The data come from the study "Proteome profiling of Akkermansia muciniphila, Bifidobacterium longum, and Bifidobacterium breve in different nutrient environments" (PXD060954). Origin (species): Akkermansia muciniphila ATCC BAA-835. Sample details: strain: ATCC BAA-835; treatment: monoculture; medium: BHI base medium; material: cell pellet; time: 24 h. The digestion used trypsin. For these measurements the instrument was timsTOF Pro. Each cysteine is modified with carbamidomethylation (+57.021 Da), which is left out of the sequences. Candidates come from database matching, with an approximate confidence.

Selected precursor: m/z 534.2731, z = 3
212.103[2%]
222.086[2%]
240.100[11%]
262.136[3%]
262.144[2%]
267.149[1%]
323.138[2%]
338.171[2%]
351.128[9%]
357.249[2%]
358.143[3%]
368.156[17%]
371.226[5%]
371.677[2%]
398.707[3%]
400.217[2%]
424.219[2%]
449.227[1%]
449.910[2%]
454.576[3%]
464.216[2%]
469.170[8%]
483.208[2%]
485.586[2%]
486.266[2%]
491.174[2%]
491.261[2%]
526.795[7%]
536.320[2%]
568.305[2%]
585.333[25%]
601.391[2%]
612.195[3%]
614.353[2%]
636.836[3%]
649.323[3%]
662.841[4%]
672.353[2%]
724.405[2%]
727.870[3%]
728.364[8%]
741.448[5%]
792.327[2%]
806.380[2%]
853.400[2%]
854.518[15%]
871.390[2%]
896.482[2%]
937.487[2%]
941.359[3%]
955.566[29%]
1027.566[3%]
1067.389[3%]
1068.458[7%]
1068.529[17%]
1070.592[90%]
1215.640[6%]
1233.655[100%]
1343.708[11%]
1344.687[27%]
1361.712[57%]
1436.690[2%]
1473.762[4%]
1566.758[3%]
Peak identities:
1233.655 y10
1070.592 y9
1361.712 y11
955.566 y8
1344.687 y11-17
585.333 y5
368.156 b3
854.518 y7
1343.708 y11-18
240.100 b2
351.128 b3-17
526.795 y9-18^2+
1215.640 y10-18
649.323 b11^2+
454.576 y11^3+
724.405 y6-17
568.305 y5-17
672.353 y11-18^2+
222.086 b2-18
486.266 int DTLR
212.103 a2
400.217 y3-17
Ranked matches:
* (pyro)-EQQYDTLRPAIER, probability 70%
Observed mass: 1599.797 Da